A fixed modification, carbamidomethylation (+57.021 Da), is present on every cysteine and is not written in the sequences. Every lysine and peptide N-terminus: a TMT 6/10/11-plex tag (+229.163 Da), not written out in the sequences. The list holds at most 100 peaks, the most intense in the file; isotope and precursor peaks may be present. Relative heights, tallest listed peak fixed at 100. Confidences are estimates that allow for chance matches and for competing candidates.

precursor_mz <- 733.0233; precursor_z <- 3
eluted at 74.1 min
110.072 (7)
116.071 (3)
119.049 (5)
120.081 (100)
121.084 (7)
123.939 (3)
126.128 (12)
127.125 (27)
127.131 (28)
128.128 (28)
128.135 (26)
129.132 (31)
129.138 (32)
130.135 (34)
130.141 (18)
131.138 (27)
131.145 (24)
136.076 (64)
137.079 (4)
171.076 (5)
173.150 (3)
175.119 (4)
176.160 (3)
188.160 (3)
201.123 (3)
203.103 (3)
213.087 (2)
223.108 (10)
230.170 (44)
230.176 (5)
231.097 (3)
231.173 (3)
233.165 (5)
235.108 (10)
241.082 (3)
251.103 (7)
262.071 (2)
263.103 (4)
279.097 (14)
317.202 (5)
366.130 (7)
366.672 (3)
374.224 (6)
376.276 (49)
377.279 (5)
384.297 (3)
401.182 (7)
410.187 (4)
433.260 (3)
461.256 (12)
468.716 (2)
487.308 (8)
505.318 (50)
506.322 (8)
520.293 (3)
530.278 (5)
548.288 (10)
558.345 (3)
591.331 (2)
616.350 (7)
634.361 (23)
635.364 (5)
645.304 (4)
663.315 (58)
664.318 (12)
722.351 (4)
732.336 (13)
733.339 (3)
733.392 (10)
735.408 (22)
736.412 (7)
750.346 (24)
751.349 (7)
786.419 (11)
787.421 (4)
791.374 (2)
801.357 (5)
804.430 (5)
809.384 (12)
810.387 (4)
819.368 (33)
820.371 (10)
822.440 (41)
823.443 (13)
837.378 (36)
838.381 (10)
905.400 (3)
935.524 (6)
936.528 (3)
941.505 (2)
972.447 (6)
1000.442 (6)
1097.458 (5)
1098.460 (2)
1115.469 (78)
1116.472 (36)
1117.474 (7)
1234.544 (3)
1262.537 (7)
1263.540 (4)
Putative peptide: SGSSDSSYDFLSTEEK 99%
Intensity explained: 91%
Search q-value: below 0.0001
From protein: Specifically androgen-regulated gene protein (SARG, Q9BW04)
Location: 33-48
Neutral mass: 2196.048 Da
Stretches of unproven order: none
Marked peaks: 376.276 y_1, 505.318 y_2, 634.361 y_3, 735.408 y_4, 822.440 y_5, 935.524 y_6, 317.202 b_1, 374.224 b_2, 461.256 b_3, 548.288 b_4, 663.315 b_5, 750.346 b_6, 837.378 b_7, 1000.442 b_8, 1115.469 b_9, 1262.537 b_10, 487.308 y_2-H2O, 616.350 y_3-H2O, 804.430 y_5-H2O, 530.278 b_4-H2O, 645.304 b_5-H2O, 819.368 b_7-H2O, 1097.458 b_9-H2O, 433.260 a_3, 520.293 a_4, 722.351 a_6, 809.384 a_7, 972.447 a_8, 1234.544 a_10, 201.123 int LS, 203.103 int TE-CO, 213.087 int TE-H2O, 223.108 int SY-CO, 231.097 int TE, 235.108 int DF-CO, 251.103 int SY, 263.103 int DF, 279.097 int YD, 366.130 int SYD, 120.081 immonium F, 136.076 immonium Y, 230.170 intact tag, 126.128 tag reporter, 127.125 tag reporter, 127.131 tag reporter, 128.128 tag reporter, 128.135 tag reporter, 129.132 tag reporter, 129.138 tag reporter, 130.135 tag reporter, 130.141 tag reporter, 131.138 tag reporter, 131.145 tag reporter, 121.084 immonium F M+1, 137.079 immonium Y M+1, 231.173 intact tag M+1, 377.279 y_1 M+1, 506.322 y_2 M+1, 635.364 y_3 M+1, 664.318 b_5 M+1, 736.412 y_4 M+1, 751.349 b_6 M+1, 810.387 a_7 M+1, 820.371 b_7-H2O M+1, 823.443 y_5 M+1, 838.381 b_7 M+1, 936.528 y_6 M+1, 1098.460 b_9-H2O M+1, 1116.472 b_9 M+1, 1117.474 b_9 M+2, 1263.540 b_10 M+1

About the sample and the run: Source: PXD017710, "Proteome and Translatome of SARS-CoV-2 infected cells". Derived from Homo sapiens. Recorded for this sample: run type: fraction series; material: cells; fraction: 2. Digested with trypsin. Run on Q Exactive HF, fragmented with HCD.